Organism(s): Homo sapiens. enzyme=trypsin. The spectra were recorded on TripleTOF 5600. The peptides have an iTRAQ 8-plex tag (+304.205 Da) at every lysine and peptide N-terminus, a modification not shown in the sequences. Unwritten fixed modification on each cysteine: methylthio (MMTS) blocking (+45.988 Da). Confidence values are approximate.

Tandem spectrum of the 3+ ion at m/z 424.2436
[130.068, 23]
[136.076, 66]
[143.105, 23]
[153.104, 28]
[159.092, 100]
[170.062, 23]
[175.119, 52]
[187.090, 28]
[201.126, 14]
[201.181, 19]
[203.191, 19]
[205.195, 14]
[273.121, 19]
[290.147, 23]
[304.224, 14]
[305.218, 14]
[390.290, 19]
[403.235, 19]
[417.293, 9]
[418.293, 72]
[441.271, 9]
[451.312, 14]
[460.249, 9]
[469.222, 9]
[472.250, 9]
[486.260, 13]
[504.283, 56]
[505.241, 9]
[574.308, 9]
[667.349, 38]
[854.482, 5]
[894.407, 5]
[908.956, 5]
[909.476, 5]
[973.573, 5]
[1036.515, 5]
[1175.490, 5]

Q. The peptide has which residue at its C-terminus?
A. R, arginine.

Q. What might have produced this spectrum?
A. LWYTLDR
Confidence: 0.99
Other possibilities: none found

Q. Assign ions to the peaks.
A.
159.092,imm W
418.293,b1
136.076,imm Y
504.283,y4
175.119,y1
667.349,y5
290.147,y2
273.121,y2-NH3
403.235,y3
486.260,y4-H2O

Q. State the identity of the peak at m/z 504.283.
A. m/z: 504.283 | Ion: y4 | Description: the last 4 residues (TLDR), charge 1+

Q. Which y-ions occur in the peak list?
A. y1, y2, y3, y4 and y5.

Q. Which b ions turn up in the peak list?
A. b1.